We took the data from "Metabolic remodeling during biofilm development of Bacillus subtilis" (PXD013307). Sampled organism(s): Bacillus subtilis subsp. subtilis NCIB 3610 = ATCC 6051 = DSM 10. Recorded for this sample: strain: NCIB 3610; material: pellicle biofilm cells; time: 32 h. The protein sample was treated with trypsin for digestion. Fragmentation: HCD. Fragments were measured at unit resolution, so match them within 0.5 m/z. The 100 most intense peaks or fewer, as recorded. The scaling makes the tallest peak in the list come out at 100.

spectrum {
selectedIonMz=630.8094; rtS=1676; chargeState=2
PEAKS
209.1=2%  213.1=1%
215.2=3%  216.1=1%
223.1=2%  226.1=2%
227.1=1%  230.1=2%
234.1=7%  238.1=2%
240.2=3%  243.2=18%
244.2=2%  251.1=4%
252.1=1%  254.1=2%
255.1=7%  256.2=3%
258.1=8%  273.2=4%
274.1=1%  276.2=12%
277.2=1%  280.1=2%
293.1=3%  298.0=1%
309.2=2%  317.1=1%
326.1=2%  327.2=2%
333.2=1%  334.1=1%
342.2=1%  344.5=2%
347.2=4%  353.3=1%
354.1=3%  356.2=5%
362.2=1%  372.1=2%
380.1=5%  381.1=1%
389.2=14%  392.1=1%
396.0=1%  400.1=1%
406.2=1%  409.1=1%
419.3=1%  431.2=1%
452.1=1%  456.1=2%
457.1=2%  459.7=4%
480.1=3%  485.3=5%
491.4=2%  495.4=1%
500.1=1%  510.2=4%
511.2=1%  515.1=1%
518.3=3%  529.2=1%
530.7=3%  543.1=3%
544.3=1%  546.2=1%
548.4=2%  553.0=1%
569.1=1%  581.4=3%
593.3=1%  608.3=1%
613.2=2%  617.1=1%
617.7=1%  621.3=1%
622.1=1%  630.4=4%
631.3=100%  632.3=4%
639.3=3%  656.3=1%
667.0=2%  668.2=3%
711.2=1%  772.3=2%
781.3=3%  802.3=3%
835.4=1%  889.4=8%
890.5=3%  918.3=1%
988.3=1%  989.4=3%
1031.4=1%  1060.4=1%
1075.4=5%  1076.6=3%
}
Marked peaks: 234.1 y(2) +SK | 347.2 y(3) +I | 510.2 y(4) +Y | 639.3 y(5) +E | 802.3 y(6) +Y | 889.4 y(7) +S | 1075.4 y(9) +SV | 273.2 b(3) +GQS | 372.1 b(4) +V | 621.3 y(5)-18 | 255.1 b(3)-18 | 354.1 b(4)-18 | 431.2 a(5) | 511.2 y(4) 13C | 890.5 y(7) 13C | 1076.6 y(9) 13C
Peptide call: GQSVSYEYISK (confidence 0.99)
Formula: C56H85N13O20
Calculated mass: 1259.6034 Da
Error: +0.7 ppm
Share of listed intensity explained: 16%
Protein: Petrobactin-binding protein YclQ (yclQ, P94421)
Observed mass: 1259.604 Da
Cleavage: one end was not made by the enzyme
Order not fixed by the main ion series: G1-Q2, S10-K11